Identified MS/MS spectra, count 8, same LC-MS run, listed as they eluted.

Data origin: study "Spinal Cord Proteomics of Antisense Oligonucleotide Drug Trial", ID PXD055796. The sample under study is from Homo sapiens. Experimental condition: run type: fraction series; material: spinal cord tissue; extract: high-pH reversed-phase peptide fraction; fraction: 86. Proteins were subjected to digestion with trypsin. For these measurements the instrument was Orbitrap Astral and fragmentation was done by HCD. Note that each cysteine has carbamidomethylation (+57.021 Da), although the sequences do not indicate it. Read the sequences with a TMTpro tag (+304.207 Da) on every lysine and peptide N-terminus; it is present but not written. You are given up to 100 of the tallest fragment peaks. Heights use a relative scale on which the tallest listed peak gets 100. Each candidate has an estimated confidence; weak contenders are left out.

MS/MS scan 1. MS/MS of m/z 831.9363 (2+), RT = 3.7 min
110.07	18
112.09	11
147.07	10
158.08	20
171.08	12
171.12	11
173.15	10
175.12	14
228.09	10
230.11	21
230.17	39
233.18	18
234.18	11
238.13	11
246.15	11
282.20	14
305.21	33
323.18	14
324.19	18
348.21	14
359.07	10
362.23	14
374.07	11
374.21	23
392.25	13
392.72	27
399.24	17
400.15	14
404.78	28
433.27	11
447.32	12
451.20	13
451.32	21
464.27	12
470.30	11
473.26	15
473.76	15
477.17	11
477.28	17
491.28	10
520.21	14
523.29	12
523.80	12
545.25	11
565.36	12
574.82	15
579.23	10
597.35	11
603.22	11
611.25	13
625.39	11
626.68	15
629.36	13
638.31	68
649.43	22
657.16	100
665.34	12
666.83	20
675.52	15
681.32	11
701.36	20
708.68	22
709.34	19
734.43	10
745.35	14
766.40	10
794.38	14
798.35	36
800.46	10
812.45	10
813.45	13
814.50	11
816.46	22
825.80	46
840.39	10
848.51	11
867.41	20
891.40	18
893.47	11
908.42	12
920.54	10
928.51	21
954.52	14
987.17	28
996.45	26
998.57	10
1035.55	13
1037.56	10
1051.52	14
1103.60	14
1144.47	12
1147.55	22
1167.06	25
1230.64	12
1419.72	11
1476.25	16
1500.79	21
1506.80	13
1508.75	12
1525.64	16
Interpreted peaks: 638.31 (b3), 305.21 (whole tag), 996.45 (b7-18), 649.43 (y3), 451.32 (y1), 709.34 (b4), 954.52 (y6), 392.25 (b1), 523.29 (b2), 840.39 (b5)
Possible sequences:
1. SMDAMSSPTK (prob. 90%)
Elemental formula: C57[13C]14H121N13[15N]4O23S2

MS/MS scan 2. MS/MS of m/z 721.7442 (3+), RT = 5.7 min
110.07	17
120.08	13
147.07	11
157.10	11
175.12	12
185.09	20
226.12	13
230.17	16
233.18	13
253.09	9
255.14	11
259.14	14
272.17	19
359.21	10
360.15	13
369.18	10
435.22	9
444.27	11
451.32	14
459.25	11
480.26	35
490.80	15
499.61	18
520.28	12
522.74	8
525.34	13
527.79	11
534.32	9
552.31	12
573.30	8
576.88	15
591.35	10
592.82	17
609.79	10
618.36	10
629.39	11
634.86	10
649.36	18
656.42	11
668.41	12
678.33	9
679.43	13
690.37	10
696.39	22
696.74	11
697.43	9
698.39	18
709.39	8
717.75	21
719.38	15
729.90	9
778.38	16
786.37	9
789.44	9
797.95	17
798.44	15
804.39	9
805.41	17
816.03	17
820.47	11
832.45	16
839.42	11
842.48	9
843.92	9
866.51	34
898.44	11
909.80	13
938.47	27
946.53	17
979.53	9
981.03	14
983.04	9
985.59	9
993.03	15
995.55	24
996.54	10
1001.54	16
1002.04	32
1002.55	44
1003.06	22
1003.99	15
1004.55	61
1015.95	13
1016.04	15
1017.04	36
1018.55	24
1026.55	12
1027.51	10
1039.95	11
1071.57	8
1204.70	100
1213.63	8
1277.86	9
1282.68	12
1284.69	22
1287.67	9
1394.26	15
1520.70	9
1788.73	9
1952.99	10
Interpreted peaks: 1204.70 (y11), 480.26 (b6(2+)), 866.51 (y8), 272.17 (y2), 649.36 (b9(2+)), 946.53 (b15(2+)), 797.95 (b12(2+)), 592.82 (b8(2+)), 832.45 (b13-18(2+)), 520.28 (b7-17(2+)), 175.12 (y1), 668.41 (y6), 552.31 (y5-17), 255.14 (y2-17), 591.35 (b3), 729.90 (y13-17(2+)), 789.44 (b12-17(2+)), 534.32 (b2)
Possible sequences:
1. TQGPRDPQLPTVSPLPR (prob. 99%)
Elemental formula: C89[13C]7H160N26[15N]2O28

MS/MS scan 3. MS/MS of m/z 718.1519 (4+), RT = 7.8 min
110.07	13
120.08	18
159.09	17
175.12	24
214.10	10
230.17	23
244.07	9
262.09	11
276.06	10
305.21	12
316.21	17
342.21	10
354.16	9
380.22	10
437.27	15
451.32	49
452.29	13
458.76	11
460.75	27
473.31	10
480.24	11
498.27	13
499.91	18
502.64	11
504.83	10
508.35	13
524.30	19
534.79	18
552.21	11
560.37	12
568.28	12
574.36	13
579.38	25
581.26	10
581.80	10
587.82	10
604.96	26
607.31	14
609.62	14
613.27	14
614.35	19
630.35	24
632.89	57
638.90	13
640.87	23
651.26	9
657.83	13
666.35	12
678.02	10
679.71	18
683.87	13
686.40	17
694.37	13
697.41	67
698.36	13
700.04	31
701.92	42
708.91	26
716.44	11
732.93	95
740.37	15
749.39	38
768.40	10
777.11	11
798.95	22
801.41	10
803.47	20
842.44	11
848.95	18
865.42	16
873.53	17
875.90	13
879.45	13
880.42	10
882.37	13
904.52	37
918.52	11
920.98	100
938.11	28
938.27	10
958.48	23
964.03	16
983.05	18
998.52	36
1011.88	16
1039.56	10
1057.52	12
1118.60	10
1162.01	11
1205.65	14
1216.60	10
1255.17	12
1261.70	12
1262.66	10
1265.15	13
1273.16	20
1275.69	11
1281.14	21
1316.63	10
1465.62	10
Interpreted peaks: 920.98 (b11(2+)), 732.93 (b8(2+)), 697.41 (b7(2+)), 632.89 (b6(2+)), 451.32 (y1), 579.38 (y2), 803.47 (y4), 614.35 (y8-18(2+)), 110.07 (H immonium), 694.37 (y9-18(2+)), 305.21 (whole tag), 716.44 (y3)
Possible sequences:
1. KVEALDEACTDLLSHQK (prob. 99%)
Elemental formula: C106[13C]21H212N26[15N]6O39S

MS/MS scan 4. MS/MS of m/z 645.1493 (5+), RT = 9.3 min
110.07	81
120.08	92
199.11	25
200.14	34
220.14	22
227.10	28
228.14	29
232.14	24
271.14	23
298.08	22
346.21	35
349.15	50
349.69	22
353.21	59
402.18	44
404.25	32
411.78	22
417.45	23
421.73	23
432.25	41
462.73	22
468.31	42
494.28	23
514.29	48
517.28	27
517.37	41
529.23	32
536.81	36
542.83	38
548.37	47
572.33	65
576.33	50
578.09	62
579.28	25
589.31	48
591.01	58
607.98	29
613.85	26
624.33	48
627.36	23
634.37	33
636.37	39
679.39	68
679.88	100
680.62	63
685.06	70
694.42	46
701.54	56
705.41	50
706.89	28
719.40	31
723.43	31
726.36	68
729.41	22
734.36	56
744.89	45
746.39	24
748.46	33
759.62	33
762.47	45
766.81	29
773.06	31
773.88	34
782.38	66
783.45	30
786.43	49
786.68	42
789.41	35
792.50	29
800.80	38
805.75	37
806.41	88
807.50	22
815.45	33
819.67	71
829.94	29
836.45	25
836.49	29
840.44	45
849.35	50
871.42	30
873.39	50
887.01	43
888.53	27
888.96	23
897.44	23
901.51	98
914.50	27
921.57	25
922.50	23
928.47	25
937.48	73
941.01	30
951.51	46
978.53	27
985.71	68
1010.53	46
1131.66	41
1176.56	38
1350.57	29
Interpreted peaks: 679.88 (b7(2+)), 120.08 (F immonium), 572.33 (b5(2+)), 1010.53 (b14(2+)), 1131.66 (y7), 536.81 (b4(2+)), 815.45 (b10(2+)), 404.25 (y4(2+)), 613.85 (b6-18(2+)), 928.47 (b13-17(2+)), 807.50 (y4), 729.41 (b8(2+))
Possible sequences:
1. YGKDATNVGDEGGFAPNILENK (prob. 90%)
Elemental formula: C124[13C]21H228N30[15N]6O45

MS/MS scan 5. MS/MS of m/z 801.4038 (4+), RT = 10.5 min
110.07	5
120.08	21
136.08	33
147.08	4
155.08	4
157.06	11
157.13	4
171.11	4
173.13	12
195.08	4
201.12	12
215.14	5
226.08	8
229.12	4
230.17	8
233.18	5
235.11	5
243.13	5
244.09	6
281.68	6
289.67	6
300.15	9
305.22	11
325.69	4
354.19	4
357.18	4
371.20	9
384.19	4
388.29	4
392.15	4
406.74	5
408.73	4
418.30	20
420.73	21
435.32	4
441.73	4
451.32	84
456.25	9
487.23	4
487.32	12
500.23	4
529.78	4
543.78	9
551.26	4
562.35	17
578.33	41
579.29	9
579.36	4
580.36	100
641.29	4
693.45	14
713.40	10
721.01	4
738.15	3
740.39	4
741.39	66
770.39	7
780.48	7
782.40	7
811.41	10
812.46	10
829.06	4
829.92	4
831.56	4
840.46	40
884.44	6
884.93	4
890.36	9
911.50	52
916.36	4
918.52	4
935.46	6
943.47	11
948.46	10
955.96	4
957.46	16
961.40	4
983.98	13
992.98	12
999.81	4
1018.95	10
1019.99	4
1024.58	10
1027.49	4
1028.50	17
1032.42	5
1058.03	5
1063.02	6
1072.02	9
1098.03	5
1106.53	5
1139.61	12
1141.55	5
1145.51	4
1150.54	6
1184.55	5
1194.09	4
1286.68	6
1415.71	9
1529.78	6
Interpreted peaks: 580.36 (y2), 451.32 (y1), 741.39 (b3), 911.50 (b5), 578.33 (b2), 840.46 (b4), 136.08 (Y immonium), 120.08 (F immonium), 418.30 (b1), 562.35 (y2-18), 693.45 (y3), 173.13 (internal-TV-28), 1139.61 (b7), 201.12 (internal-TV), 305.22 (whole tag), 812.46 (a4), 713.40 (a3), 1024.58 (b6), 1415.71 (b9), 300.15 (internal-ALD), 780.48 (y4), 281.68 (y2-18(2+)), 1286.68 (b8), 243.13 (internal-LE), 215.14 (internal-LE-28), 171.11 (internal-VA), 229.12 (internal-LD)
Possible sequences:
1. LCYVALDFEQEM(ox)ATVASSSSLEK (prob. 99%)
Elemental formula: C127[13C]14H226N28[15N]4O47S2

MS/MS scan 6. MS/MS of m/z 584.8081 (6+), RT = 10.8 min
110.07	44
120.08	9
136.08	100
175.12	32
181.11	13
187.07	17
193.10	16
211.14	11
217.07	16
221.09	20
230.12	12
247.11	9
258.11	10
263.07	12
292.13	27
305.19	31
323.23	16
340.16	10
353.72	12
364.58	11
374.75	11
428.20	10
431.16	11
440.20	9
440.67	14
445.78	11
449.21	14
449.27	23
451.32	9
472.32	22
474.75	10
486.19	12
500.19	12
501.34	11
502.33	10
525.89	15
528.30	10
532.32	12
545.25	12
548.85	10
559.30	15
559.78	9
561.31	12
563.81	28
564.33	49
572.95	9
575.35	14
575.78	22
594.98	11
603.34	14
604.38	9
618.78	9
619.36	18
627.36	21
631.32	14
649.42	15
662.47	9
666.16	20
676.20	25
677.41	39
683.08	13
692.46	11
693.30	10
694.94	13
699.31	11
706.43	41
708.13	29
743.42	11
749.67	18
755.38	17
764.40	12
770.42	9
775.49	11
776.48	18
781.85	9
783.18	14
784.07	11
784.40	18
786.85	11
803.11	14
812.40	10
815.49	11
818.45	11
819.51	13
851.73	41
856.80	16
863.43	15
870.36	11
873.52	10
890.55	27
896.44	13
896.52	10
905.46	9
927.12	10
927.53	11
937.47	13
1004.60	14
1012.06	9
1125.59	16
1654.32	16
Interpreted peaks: 136.08 (Y immonium), 564.33 (b3), 110.07 (H immonium), 706.43 (y6), 677.41 (b4), 175.12 (y1), 305.19 (y5(2+)), 292.13 (internal-GYA), 890.55 (y8), 472.32 (y4), 776.48 (b5), 1125.59 (b8), 649.42 (a4), 937.47 (b16-18(2+)), 819.51 (y7), 353.72 (y6(2+)), 532.32 (internal-PHAIL), 445.78 (y8(2+)), 873.52 (y8-17), 340.16 (internal-THT)
Possible sequences:
1. TTGIVM(ox)DSGDGVTHTVPIYEGYALPHAILR (prob. 90%)
Elemental formula: C150[13C]7H248N38[15N]2O48S

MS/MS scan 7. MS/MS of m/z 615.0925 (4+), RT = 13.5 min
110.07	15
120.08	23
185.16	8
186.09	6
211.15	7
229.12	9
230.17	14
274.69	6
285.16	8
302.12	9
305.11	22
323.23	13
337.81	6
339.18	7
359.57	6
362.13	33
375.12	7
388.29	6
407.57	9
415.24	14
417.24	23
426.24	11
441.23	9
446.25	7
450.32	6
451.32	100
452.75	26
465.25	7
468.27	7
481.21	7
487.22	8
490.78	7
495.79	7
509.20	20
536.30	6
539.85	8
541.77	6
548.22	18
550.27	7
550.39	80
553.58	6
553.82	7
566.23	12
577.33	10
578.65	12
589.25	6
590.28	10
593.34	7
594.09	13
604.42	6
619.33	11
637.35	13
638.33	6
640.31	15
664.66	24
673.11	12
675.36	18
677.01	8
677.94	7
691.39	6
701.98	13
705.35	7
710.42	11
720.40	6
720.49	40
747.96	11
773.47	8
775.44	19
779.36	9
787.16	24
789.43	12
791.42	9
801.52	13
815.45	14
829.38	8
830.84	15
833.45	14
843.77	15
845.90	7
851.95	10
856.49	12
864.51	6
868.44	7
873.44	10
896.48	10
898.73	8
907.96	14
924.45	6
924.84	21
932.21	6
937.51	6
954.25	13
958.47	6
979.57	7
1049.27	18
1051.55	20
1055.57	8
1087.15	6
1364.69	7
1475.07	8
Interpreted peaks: 451.32 (y1), 550.39 (y2), 1051.55 (b8), 637.35 (b4), 710.42 (y3), 619.33 (b4-18), 896.48 (y5), 285.16 (internal-QGV), 536.30 (b3)
Possible sequences:
1. SGSTITAEIQGVIDACVK (prob. 90%)
Elemental formula: C93[13C]14H183N23[15N]4O35S

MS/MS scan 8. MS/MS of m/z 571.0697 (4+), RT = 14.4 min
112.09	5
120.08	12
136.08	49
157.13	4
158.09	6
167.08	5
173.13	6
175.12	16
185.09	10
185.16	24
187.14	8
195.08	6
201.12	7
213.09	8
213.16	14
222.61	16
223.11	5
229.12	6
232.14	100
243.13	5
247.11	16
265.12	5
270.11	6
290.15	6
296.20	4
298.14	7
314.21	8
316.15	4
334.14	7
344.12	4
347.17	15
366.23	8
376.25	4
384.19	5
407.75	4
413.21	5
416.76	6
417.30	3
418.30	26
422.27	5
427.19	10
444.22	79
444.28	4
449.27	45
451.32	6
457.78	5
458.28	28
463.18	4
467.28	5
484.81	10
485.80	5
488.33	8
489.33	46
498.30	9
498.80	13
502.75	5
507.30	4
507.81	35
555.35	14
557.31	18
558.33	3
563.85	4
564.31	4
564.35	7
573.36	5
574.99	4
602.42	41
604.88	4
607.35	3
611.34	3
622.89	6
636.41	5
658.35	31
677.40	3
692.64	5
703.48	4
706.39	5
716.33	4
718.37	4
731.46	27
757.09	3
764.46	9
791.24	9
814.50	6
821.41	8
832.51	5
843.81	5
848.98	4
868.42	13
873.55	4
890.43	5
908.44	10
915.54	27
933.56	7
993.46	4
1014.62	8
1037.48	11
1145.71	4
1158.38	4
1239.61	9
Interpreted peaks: 232.14 (y2), 444.22 (y4), 136.08 (Y immonium), 489.33 (b2), 602.42 (b3), 658.35 (y6), 915.54 (b6-18), 731.46 (b4), 418.30 (b1), 185.16 (internal-VL-28), 557.31 (y5), 175.12 (y1), 247.11 (internal-YT-18), 222.61 (y4(2+)), 347.17 (y3), 213.16 (internal-VL), 1037.48 (y9), 185.09 (internal-PD-28), 908.44 (y8), 427.19 (y4-17), 314.21 (internal-TVL), 213.09 (internal-PD), 1014.62 (b7-18), 821.41 (y7), 201.12 (internal-TV), 298.14 (internal-VES-18), 933.56 (b6), 814.50 (b5-18), 270.11 (internal-PDG), 173.13 (internal-TV-28), 229.12 (internal-VE), 158.09 (y1-17), 265.12 (internal-YT), 112.09 (R-17 immonium), 243.13 (internal-LE), 890.43 (y8-18), 832.51 (b5), 316.15 (internal-VES), 1145.71 (b8), 296.20 (internal-TVL-18)
Possible sequences:
1. LALETTVLVESYTLPDGR (prob. 99%)
Elemental formula: C96[13C]7H170N22[15N]2O33